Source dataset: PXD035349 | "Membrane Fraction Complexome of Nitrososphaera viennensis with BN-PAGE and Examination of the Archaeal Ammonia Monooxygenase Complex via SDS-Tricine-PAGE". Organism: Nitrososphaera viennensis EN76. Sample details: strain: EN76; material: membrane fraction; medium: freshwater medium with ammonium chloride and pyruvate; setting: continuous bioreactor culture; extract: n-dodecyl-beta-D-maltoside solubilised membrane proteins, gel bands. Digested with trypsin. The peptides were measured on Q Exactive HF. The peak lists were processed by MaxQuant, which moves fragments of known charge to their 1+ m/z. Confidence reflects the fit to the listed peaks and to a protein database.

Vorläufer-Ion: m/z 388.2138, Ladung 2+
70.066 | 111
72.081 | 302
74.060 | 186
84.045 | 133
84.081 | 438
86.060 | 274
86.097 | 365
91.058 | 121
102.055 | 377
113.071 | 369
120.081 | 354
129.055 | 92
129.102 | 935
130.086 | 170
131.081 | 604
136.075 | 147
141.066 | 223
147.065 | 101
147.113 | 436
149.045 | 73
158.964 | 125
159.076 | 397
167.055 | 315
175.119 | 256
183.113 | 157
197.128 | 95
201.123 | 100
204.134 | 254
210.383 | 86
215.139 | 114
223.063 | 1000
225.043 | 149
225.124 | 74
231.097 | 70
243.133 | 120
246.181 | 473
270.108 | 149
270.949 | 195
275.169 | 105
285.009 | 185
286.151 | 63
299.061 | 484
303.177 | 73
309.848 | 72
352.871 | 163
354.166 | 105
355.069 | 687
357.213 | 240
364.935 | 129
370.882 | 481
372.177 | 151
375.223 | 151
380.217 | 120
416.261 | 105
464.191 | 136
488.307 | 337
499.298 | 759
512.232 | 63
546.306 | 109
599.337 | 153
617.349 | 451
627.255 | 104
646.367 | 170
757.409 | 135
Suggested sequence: GTEIEVK (confidence 99%)
PTMs: none; Elemental formula: C33H58N8O13; Share of listed intensity explained: 44%; Cleavages seen: 5 of 6; Taxon: Nitrososphaera viennensis; Observed mass: 774.413 Da
Fragment annotation:
| m/z | ion |
|---|---|
| 147.113 | y(1) |
| 246.181 | y(2) |
| 375.223 | y(3) |
| 488.307 | y(4) |
| 617.349 | y(5) |
| 159.076 | b(2) |
| 129.102 | y(1)-H2O |
| 130.086 | y(1)-NH3 |
| 357.213 | y(3)-H2O |
| 599.337 | y(5)-H2O |
| 141.066 | b(2)-H2O |
| 270.108 | b(3)-H2O |
| 512.232 | b(5)-H2O |
| 131.081 | a(2) |
| 354.166 | internal EIE-H2O |
| 372.177 | internal EIE |
| 72.081 | immonium V |
| 74.060 | immonium T |
| 84.045 | immonium E-H2O |
| 84.081 | immonium K-NH3 |
| 86.097 | immonium L/I |
| 102.055 | immonium E |